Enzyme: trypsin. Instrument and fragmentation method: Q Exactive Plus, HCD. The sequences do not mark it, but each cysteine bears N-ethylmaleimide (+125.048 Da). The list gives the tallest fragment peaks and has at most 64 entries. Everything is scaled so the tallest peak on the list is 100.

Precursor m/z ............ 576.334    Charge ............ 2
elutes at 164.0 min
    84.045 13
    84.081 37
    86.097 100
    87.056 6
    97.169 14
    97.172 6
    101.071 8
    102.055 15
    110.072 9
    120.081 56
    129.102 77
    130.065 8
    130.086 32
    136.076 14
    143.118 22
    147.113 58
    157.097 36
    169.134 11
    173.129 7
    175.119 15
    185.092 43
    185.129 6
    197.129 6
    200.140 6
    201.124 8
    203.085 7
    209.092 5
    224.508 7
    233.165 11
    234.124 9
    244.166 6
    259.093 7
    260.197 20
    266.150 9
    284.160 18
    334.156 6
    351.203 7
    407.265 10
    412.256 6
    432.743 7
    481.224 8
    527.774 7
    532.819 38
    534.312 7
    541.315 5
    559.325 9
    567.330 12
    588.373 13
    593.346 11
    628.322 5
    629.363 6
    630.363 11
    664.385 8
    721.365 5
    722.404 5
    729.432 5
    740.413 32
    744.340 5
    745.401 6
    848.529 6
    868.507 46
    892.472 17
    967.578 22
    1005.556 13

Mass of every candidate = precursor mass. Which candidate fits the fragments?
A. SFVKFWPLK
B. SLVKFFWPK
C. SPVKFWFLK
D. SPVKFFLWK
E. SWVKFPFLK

Result: C, SPVKFWFLK.

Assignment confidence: 99%
Fragment annotation: 84.081 -> immonium K-NH3 | 86.097 -> immonium L/I | 120.081 -> immonium F | 129.102 -> y1-H2O | 130.086 -> y1-NH3 | 147.113 -> y1 | 157.097 -> a2 | 169.134 -> internal PV-CO | 185.092 -> b2 | 197.129 -> internal PV | 260.197 -> y2 | 266.150 -> b3-H2O | 284.160 -> b3 | 334.156 -> internal FW | 407.265 -> y3 | 412.256 -> b4 | 481.224 -> internal FWF | 532.819 -> y8^2+ | 541.315 -> b5-H2O | 559.325 -> b5 | 567.330 -> p-H2O^2+ | 593.346 -> y4 | 740.413 -> y5 | 745.401 -> b6 | 868.507 -> y6 | 892.472 -> b7 | 967.578 -> y7 | 1005.556 -> b8